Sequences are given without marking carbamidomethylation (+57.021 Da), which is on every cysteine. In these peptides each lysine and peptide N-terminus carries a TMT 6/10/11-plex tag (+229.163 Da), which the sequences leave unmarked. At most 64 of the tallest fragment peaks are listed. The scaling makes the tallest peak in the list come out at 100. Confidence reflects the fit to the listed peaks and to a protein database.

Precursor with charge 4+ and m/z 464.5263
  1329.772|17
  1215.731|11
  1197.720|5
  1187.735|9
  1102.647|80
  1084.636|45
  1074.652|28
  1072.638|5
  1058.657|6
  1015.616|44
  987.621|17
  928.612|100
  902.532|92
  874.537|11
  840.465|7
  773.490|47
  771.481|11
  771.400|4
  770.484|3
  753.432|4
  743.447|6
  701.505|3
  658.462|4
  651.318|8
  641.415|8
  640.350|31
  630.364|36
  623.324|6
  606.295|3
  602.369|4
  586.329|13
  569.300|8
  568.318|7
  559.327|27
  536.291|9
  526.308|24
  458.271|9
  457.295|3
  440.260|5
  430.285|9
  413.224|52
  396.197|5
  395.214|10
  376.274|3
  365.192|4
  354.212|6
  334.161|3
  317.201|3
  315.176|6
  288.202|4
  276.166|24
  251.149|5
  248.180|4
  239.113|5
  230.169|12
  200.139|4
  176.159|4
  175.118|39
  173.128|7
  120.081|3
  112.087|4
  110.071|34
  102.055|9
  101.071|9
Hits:
1. AKDELSINLHTR - very strong, 99%
Error: +1.7 ppm; Bond coverage: 10 of 11; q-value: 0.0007; Protein: RB1 inducible coiled-coil 1 (NEMVEDRAFT_v1g93171, A7RU00); Residues: 308-319; Organism: Nematostella vectensis; Precursor neutral mass: 1854.076 Da
Fragment annotation: 902.532 -> b4, 1102.647 -> b6, 413.224 -> y3, 773.490 -> b3, 1084.636 -> b6-H2O, 1015.616 -> b5, 175.118 -> y1, 110.071 -> imm H, 640.350 -> y5, 1074.652 -> a6, 276.166 -> y2, 526.308 -> y4, 987.621 -> a5, 1329.772 -> b8, 230.169 -> whole tag, 1215.731 -> b7, 874.537 -> a4, 395.214 -> y3-H2O, 102.055 -> imm E, 1187.735 -> a7, 840.465 -> y7, 623.324 -> y5-NH3, 251.149 -> int LH, 396.197 -> y3-NH3, 239.113 -> int HT, 1197.720 -> b7-H2O, 112.087 -> imm R-NH3, 753.432 -> y6, 658.462 -> b2, 365.192 -> int NLH

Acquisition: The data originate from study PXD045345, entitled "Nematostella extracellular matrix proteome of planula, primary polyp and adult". Organism(s): Nematostella vectensis. The sample: material: decellularized mesoglea (extracellular matrix). The digest was prepared with trypsin. MS instrument: Q Exactive.